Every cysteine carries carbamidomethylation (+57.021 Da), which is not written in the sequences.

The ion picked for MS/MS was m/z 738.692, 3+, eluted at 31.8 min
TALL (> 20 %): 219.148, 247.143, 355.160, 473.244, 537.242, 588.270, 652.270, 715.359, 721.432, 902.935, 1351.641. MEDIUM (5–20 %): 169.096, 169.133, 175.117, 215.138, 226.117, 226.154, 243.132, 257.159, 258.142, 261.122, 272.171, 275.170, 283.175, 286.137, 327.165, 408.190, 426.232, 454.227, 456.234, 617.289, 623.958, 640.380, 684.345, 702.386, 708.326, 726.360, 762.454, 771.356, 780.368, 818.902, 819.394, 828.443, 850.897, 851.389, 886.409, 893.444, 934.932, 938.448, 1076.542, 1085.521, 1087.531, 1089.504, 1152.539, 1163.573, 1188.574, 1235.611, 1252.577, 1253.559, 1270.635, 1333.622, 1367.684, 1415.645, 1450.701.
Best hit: VFVPAGEVYTEEIKN(deam)SQM(ox)R (0.98)
Modified residues: deamidation on N15 and oxidation on M18
Monoisotopic mass: 2213.0674 Da
Backbone bonds with an ion: 11 of 18
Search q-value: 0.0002
Precursor neutral mass: 2213.054 Da
Order taken from the database: V1-F2, G6-V8, T10-E12, S16-M18
Peaks accounted for: 247.143 b2 | 219.148 a2 | 473.244 y4-CH4SO | 355.160 int(PAGE) | 652.270 y5 | 588.270 y5-CH4SO | 902.935 y16-CH4SO²⁺ | 537.242 y4 | 1351.641 y11-CH4SO | 1188.574 y10-CH4SO | 934.932 y16²⁺ | 1415.645 y11 | 454.227 int(PAGEV) | 886.409 y15²⁺ | 226.117 int(PAG) | 780.368 y6 | 286.137 int(GEV) | 1087.531 y9-CH4SO | 175.117 y1 | 617.289 int(PAGEVY) | 708.326 y11²⁺ | 850.897 y14²⁺ | 893.444 y7 | 1252.577 y10 | 938.448 b17-NH3²⁺

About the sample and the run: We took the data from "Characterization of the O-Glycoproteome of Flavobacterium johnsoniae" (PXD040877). The sample comes from Flavobacterium johnsoniae UW101. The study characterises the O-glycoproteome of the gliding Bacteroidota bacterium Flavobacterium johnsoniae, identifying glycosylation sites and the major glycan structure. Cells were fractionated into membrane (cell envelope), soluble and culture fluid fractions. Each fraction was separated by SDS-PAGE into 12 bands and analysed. Conditions of this sample: strain: UW101; material: soluble fraction; extract: SDS-PAGE gel bands, trypsin digest. Digestion of the proteins employed trypsin. The data come from Orbitrap Fusion Lumos.